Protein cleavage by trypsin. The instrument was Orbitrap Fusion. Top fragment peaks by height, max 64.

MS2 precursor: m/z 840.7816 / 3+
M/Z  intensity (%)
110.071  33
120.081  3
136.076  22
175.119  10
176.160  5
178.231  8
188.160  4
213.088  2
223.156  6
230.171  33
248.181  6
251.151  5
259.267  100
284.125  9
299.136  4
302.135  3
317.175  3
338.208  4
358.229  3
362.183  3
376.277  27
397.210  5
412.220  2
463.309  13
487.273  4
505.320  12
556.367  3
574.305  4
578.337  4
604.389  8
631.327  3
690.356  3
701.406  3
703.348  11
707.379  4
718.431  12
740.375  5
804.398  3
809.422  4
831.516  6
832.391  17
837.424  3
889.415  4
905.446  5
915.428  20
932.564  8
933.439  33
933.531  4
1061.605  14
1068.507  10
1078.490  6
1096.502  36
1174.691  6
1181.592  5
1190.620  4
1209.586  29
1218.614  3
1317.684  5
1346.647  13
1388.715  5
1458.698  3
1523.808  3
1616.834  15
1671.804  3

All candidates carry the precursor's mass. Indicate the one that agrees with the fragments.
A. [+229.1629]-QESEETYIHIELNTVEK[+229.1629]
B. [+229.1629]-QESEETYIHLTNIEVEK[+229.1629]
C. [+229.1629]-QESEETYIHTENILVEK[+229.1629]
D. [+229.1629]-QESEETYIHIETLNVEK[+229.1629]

Option D. Number of matched b and y ions: 15 for A, 14 for B, 13 for C and 17 for D.

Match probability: 99%
Peaks accounted for: 1096.502 -> b7+, 110.071 -> immonium H, 230.171 -> tag ion, 933.439 -> b6+, 1209.586 -> b8+, 376.277 -> y1+, 136.076 -> immonium Y, 915.428 -> b6-H2O+, 832.391 -> b5+, 1061.605 -> y7+, 1346.647 -> b9+, 505.320 -> y2+, 718.431 -> y4+, 703.348 -> b4+, 1068.507 -> a7+, 932.564 -> y6+, 604.389 -> y3+, 223.156 -> IH-CO internal, 831.516 -> y5+, 1174.691 -> y8+, 1078.490 -> b7-H2O+, 251.151 -> IH internal, 1181.592 -> a8+, 905.446 -> a6+, 487.273 -> b2+, 574.305 -> b3+, 358.229 -> b1+, 1671.804 -> b12-H2O+, 701.406 -> y4-NH3+, 804.398 -> a5+